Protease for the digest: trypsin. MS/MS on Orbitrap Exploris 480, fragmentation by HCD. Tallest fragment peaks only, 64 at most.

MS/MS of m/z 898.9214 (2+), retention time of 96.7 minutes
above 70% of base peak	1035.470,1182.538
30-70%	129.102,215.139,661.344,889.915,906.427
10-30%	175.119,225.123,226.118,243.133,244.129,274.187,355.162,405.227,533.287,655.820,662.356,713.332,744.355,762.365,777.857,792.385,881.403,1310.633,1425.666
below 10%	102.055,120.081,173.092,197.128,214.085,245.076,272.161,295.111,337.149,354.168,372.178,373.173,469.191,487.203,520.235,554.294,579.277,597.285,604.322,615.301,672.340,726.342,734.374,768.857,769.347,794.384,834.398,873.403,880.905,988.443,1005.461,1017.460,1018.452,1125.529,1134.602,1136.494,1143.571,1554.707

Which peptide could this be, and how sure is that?
ELEDKFENMGAQMVR
ID confidence: confident, 99%
Lower-ranked matches: none in contention

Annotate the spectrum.
- y10, 1182.538
- y9, 1035.470
- prec-H2O++, 889.915
- y6, 661.344
- y8, 906.427
- a2, 215.139
- y1, 175.119
- y7, 792.385
- internal-DK, 244.129
- y11++, 655.820
- y12++, 713.332
- b6, 762.365
- b2, 243.133
- y13++, 777.857
- b6-H2O, 744.355
- y12, 1425.666
- y4, 533.287
- y11, 1310.633
- b2-H2O, 225.123
- y3, 405.227
- y2, 274.187
- internal-EDK-H2O, 355.162
- b4, 487.203
- b7-H2O, 873.403
- a1, 102.055
- y5, 604.322
- y13, 1554.707
- b5, 615.301
- internal-EDK, 373.173
- internal-ED, 245.076
- y14++, 834.398
- b3-H2O, 354.168
- b3, 372.178
- y13-H2O++, 768.857
- b4-H2O, 469.191
- b9, 1136.494
- y13-NH3++, 769.347
- imm F, 120.081
- b8, 1005.461
- b5-H2O, 597.285
- y9-NH3, 1018.452
- y9-H2O, 1017.460
- a6, 734.374

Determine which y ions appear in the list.
y1, y2, y3, y4, y5, y6, y7, y8, y9, y10, y11, y12, y13 and y14.

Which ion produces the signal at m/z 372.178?
m/z: 372.178 | Ion: b3 | Description: the first 3 residues (ELE), charge 1+

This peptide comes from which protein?
Chaperonin GroEL 1 (groEL1, Q1MKX4, Rhizobium johnstonii), residues 61 to 75 (shared; other genes: 5).

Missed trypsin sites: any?
No cut occurred after K5, so the count is 1.